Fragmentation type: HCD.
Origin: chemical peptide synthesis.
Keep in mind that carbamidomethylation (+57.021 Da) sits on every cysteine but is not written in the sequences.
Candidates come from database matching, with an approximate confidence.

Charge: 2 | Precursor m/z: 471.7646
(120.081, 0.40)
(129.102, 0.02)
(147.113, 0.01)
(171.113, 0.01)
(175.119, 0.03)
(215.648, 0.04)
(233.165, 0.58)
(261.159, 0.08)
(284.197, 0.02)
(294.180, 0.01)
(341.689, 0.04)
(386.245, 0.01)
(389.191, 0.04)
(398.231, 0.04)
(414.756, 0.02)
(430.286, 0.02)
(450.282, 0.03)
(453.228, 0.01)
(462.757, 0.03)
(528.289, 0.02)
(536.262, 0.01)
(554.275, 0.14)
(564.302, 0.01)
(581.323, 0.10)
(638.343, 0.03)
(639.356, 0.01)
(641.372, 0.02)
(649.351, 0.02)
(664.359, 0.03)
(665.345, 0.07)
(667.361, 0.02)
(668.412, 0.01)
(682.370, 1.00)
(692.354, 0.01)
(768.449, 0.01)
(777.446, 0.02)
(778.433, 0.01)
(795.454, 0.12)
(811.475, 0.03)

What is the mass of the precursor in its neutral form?
941.515 Da, the result of (m/z minus 1.00728) times 2.

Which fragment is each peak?
120.08 [imm. F] | 129.10 [y1-H2O] | 147.11 [y1] | 233.17 [a2] | 261.16 [b2] | 294.18 [y2] | 341.69 [y5 2+] | 398.23 [y6 2+] | 450.28 [y3] | 462.76 [precursor-H2O 2+] | 536.26 [internal TMRF] | 564.30 [y4-NH3] | 581.32 [y4] | 649.35 [b5] | 664.36 [y5-H2O] | 665.35 [y5-NH3] | 682.37 [y5] | 777.45 [y6-H2O] | 778.43 [y6-NH3] | 795.45 [y6]

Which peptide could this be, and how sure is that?
1) FITMRFK - 0.99

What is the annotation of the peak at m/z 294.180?
m/z 294.180 is due to y2, that is, the last 2 residues (FK), charge 1+.

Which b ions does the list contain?
b2 and b5.

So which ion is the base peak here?
The ion y5 gives the peak at m/z 682.370; it corresponds to the last 5 residues (TMRFK), charge 1+.

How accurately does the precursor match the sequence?
From the calculated m/z, 471.7651, an error of -1.1 ppm follows.